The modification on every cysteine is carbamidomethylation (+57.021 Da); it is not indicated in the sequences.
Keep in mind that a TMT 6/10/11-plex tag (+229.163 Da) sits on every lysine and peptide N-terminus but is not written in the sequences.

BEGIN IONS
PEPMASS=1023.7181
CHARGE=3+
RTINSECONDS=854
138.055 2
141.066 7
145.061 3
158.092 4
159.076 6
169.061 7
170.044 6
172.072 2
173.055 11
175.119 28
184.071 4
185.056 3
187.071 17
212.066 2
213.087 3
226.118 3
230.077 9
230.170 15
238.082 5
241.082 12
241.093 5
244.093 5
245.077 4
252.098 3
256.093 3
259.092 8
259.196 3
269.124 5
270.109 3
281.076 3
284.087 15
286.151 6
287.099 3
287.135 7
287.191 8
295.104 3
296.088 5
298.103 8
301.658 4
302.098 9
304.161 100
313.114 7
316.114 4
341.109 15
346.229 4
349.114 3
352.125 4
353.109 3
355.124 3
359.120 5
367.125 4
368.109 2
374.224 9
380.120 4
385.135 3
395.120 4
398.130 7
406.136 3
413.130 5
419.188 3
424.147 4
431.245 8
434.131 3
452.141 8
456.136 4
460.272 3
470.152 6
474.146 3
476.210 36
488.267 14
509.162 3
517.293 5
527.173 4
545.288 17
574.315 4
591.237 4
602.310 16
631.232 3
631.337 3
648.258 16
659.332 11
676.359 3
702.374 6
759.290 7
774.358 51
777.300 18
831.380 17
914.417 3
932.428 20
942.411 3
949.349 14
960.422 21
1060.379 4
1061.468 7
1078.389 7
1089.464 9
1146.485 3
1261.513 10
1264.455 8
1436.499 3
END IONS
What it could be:
- GSGGGGGDGEEGDGGEEGDGEEGDEGDGDER (very strong)
Modified residues: only the fixed ones
Elemental formula: C111[13C]4H170N35[15N]O63
Matched intensity: 78%
Bonds covered: 24 of 30
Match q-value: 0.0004
Neutral mass: 3068.132 Da
Peaks accounted for:
| m/z | ion |
|---|---|
| 175.119 | y1 +R |
| 304.161 | y2 +E |
| 419.188 | y3 +D |
| 476.210 | y4 +G |
| 591.237 | y5 +D |
| 648.258 | y6 +G |
| 777.300 | y7 +E |
| 949.349 | y9 +GD |
| 1078.389 | y10 +E |
| 1264.455 | y12 +GE |
| 1436.499 | y14 +GD |
| 287.191 | b1 +G |
| 374.224 | b2 +S |
| 431.245 | b3 +G |
| 488.267 | b4 +G |
| 545.288 | b5 +G |
| 602.310 | b6 +G |
| 659.332 | b7 +G |
| 774.358 | b8 +D |
| 831.380 | b9 +G |
| 960.422 | b10 +E |
| 1089.464 | b11 +E |
| 1146.485 | b12 +G |
| 1261.513 | b13 +D |
| 158.092 | y1-17 |
| 286.151 | y2-18 |
| 287.135 | y2-17 |
| 631.232 | y6-17 |
| 759.290 | y7-18 |
| 1060.379 | y10-18 |
| 942.411 | b10-18 |
| 259.196 | a1 |
| 346.229 | a2 |
| 460.272 | a4 |
| 517.293 | a5 |
| 574.315 | a6 |
| 631.337 | a7 |
| 932.428 | a10 |
| 1061.468 | a11 |
| 145.061 | int(SG) |
| 159.076 | int(GE-28) |
| 169.061 | int(GE-18) |
| 172.072 | int(GGG) |
| 173.055 | int(GD) |
| 187.071 | int(GE) |
| 230.077 | int(GGD) |
| 241.082 | int(EE-18) |
| 244.093 | int(GGE) |
| 245.077 | int(DE) |
| 259.092 | int(EE) |
| 284.087 | int(DGE-18) |
| 287.099 | int(GGGD) |
| 298.103 | int(GEE-18) |
| 302.098 | int(DGE) |
| 316.114 | int(GEE) |
| 359.120 | int(GDGE) |
| 230.170 | tag ion |

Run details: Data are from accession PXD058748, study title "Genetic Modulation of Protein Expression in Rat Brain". The sample comes from Rattus norvegicus. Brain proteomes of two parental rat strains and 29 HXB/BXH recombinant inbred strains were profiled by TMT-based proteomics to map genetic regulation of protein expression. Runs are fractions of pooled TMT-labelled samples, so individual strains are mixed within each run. Experimental condition: material: whole brain. Digestion enzyme: trypsin. Precursors were fragmented using HCD; instrument: Orbitrap Fusion.